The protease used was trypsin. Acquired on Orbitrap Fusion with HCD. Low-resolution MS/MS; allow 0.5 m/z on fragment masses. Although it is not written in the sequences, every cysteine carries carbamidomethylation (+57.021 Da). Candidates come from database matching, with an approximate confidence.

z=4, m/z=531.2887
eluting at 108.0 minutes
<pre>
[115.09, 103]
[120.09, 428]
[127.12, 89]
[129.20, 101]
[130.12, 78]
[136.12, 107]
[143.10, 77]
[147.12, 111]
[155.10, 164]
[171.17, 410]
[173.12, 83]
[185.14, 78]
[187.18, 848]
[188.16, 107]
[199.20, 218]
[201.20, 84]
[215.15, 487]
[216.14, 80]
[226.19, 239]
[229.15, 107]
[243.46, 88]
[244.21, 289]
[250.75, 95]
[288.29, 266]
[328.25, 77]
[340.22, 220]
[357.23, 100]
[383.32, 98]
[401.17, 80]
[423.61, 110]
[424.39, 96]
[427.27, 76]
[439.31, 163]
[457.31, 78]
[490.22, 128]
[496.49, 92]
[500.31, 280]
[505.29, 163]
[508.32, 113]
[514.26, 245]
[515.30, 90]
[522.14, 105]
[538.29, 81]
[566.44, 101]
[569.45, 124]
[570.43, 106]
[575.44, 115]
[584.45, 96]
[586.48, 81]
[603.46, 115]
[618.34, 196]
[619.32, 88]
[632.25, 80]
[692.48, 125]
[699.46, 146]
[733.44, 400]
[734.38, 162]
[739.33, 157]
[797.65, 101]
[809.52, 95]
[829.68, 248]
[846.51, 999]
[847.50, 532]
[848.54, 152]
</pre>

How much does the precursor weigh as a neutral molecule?
It is 2121.126 Da, since (m/z − 1.00728) × 4 gives that value.

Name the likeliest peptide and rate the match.
VVNNSPQPQNVVFDVQIPK (99%)

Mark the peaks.
120.09 immonium F; 147.12 y(1)+; 171.17 a(2)+; 199.20 b(2)+; 226.19 y(2)-H2O+; 244.21 y(2)+; 340.22 y(3)-NH3+; 357.23 y(3)+; 427.27 b(4)+; 514.26 b(5)+; 515.30 b(5)+ M+1; 566.44 y(5)-H2O+; 584.45 y(5)+; 692.48 y(12)++; 699.46 y(6)+; 739.33 b(7)+; 846.51 y(7)+; 847.50 y(7)+ M+1

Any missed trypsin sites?
Zero missed sites.

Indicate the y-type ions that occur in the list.
y1, y2, y3, y5, y6, y7 and y12.

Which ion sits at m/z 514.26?
m/z 514.26: b(5)+, the first 5 residues (VVNNS), charge 1+.